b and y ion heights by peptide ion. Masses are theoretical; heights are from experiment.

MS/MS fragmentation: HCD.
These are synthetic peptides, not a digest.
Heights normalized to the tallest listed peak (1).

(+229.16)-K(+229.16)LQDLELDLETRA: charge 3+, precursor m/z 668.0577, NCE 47
472.302 = 1.00 b4(2+)
347.204 = 0.53 y3
589.330 = 0.32 y5
294.218 = 0.24 b1(2+)
593.366 = 0.23 b6(2+)
414.789 = 0.19 b3(2+)
707.421 = 0.13 b8(2+)
350.760 = 0.11 b2(2+)
528.845 = 0.11 b5(2+)
587.428 = 0.10 b1
246.156 = 0.09 y2
704.357 = 0.04 y6
817.441 = 0.04 y7
943.598 = 0.04 b4
1059.568 = 0.04 y9
476.246 = 0.03 y4
649.908 = 0.03 b7(2+)
700.512 = 0.02 b2
946.484 = 0.01 y8
1185.724 = 0.01 b6

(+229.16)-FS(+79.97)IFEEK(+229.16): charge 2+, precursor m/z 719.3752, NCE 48
377.239 = 1.00 b1
376.276 = 0.86 y1
505.318 = 0.51 y2
781.429 = 0.32 y4
634.361 = 0.31 y3
894.513 = 0.06 y5

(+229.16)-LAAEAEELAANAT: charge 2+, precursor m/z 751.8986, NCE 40
943.493 = 1.00 b7
614.371 = 0.68 b4
814.451 = 0.64 b6
685.408 = 0.57 b5
485.328 = 0.22 b3
414.291 = 0.21 b2
343.254 = 0.17 b1
1056.578 = 0.12 b8
1127.615 = 0.04 b9
120.066 = 0.03 y1
191.103 = 0.03 y2

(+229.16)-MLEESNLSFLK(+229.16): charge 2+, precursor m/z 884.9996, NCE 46
361.211 = 1.00 b1
603.337 = 0.51 b3
376.276 = 0.45 y1
474.295 = 0.42 b2
732.380 = 0.35 b4
933.455 = 0.35 b6
819.412 = 0.24 b5
489.360 = 0.20 y2
723.460 = 0.12 y4
636.428 = 0.10 y3
1046.539 = 0.07 b7
1133.571 = 0.04 b8
836.544 = 0.02 y5
950.587 = 0.02 y6

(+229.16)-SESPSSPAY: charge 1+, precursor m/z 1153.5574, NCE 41
446.245 = 1.00 b2
533.277 = 0.57 b3
317.202 = 0.46 b1
717.362 = 0.19 b5
350.171 = 0.16 y3
253.118 = 0.07 y2
804.394 = 0.07 b6
630.330 = 0.06 b4
182.081 = 0.03 y1
437.203 = 0.03 y4

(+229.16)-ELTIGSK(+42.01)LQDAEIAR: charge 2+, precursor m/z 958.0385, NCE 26
559.320 = 1.00 y5
1229.648 = 0.69 y11
686.429 = 0.63 b4
573.345 = 0.56 b3
1356.757 = 0.51 b10
472.297 = 0.38 b2
359.213 = 0.32 b1
175.119 = 0.30 y1
1556.837 = 0.30 b12
1000.588 = 0.29 b7
1342.733 = 0.25 y12
1113.672 = 0.22 b8
1443.780 = 0.21 y13
743.450 = 0.17 b5
830.482 = 0.16 b6
915.489 = 0.15 y8
802.405 = 0.13 y7
1085.595 = 0.13 y9
1172.627 = 0.13 y10
674.347 = 0.11 y6
714.401 = 0.11 b11(2+)
246.156 = 0.10 y2

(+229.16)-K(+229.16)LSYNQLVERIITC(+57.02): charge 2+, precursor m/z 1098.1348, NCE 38
653.400 = 1.00 b7(2+)
587.428 = 0.94 b1
845.506 = 0.70 b10(2+)
702.934 = 0.65 b8(2+)
767.456 = 0.51 b9(2+)
662.365 = 0.47 y5
179.048 = 0.32 y1
280.096 = 0.32 y2
1192.709 = 0.30 b6
700.512 = 0.29 b2
902.048 = 0.26 b11(2+)
1009.114 = 0.25 b13(2+)
1608.841 = 0.22 y13
1305.793 = 0.20 b7
787.544 = 0.19 b3
1003.560 = 0.18 y8
958.590 = 0.15 b12(2+)
1245.662 = 0.15 y10
1495.757 = 0.15 y12
791.408 = 0.14 y6
1064.651 = 0.13 b5
1404.861 = 0.12 b8
950.608 = 0.11 b4
1408.725 = 0.09 y11

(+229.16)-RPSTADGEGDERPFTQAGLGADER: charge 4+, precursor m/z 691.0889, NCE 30
304.162 = 1.00 y2
608.294 = 0.64 b10(2+)
429.238 = 0.59 b6(2+)
773.884 = 0.55 y14(2+)
820.065 = 0.55 b22(3+)
175.119 = 0.23 y1
701.342 = 0.23 b18(3+)
952.940 = 0.23 y18(2+)
717.353 = 0.14 y7
758.043 = 0.14 b20(3+)
1051.509 = 0.14 b18(2+)
500.913 = 0.09 b12(3+)
522.270 = 0.09 b8(2+)
547.247 = 0.09 y5
658.655 = 0.09 b16(3+)
682.334 = 0.09 b17(3+)
739.036 = 0.09 b19(3+)
788.390 = 0.09 y8
859.908 = 0.09 y16(2+)
1261.617 = 0.09 y12
672.815 = 0.05 b11(2+)
857.468 = 0.05 b6
987.479 = 0.05 b16(2+)
1017.496 = 0.05 y10
1022.998 = 0.05 b17(2+)

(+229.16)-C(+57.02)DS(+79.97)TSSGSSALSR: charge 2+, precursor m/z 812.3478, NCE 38
505.228 = 1.00 b2
175.119 = 0.56 y1
390.201 = 0.37 b1
952.469 = 0.34 y10
851.422 = 0.24 y9
764.390 = 0.19 y8
677.358 = 0.16 y7
262.151 = 0.14 y2
533.304 = 0.07 y5
620.336 = 0.06 y6

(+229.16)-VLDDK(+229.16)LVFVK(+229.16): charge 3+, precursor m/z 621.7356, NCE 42
622.413 = 1.00 y3
376.276 = 0.65 y1
621.397 = 0.56 b7(2+)
329.239 = 0.51 b1
672.377 = 0.48 b4
557.350 = 0.45 b3
596.415 = 0.45 y6(2+)
571.863 = 0.37 b6(2+)
475.344 = 0.30 y2
721.481 = 0.27 y4
653.929 = 0.25 y7(2+)
515.321 = 0.24 b5(2+)
694.931 = 0.19 b8(2+)
442.323 = 0.17 b2
834.565 = 0.14 y5
767.984 = 0.13 y9(2+)
711.442 = 0.09 y8(2+)
744.466 = 0.05 b9(2+)
1142.719 = 0.04 b6
1029.635 = 0.03 b5
1241.787 = 0.03 b7